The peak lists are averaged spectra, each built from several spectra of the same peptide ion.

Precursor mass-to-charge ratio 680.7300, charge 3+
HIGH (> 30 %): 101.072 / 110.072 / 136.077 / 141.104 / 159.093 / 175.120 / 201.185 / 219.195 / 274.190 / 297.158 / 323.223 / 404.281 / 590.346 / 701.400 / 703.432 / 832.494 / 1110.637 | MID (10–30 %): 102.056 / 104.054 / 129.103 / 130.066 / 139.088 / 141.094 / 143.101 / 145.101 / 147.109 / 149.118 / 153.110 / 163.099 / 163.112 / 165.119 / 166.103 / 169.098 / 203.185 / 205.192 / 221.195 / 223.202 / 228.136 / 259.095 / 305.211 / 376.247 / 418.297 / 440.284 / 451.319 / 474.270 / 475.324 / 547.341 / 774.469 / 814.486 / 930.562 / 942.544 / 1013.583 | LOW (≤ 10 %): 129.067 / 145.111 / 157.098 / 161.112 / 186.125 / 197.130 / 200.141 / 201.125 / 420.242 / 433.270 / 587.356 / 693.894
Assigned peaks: {"imm Q": 101.072, "imm E": 102.056, "y(1)": 175.120, "int(AGV)": 228.136, "y(2)": 274.190, "int(PAQ)": 297.158, "tag ion": 305.211, "b(1)": 404.281, "y(4)": 474.270, "b(2)": 475.324, "y(5)": 587.356, "b(3)": 590.346, "y(6)": 701.400, "b(4)": 703.432, "b(5)": 774.469, "y(7)": 814.486, "b(7)": 930.562, "y(8)": 942.544, "y(9)": 1013.583, "y(10)": 1110.637}
Rank 1: (itraq8)-VADIAGVPAQINIAEVR
P(correct): 0.99
Formula: C83[13C]7H154N25[15N]O27 | Theoretical neutral mass: 2039.1682 Da | Bonds covered: 14 of 16 | Taxon: Escherichia coli

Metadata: The material is from Escherichia coli. Fragmentation type: HCD.